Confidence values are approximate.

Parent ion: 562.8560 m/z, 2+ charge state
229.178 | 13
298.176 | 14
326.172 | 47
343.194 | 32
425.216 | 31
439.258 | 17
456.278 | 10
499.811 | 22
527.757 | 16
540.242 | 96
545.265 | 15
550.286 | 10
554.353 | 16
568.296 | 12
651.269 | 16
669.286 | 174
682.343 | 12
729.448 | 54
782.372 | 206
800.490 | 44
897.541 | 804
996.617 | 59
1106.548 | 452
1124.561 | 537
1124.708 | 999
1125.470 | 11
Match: KVPAGPKTLK[+86.0368], probability 30%; alternatively KVPAGPK[+86.0368]TLK, probability 10%
Identified fragments (top candidate): 729.45 is y6+, 800.49 is y7+, 897.54 is y8+, 996.62 is y9+, 554.35 is parent-NH3++, 1124.71 is parent+

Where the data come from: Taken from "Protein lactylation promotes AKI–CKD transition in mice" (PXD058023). This one is from Mus musculus. The sample: material: kidney. The digesting enzyme was trypsin. Mass spectrometer: timsTOF Pro. Charge deconvolution was applied to those fragments whose charge was readable.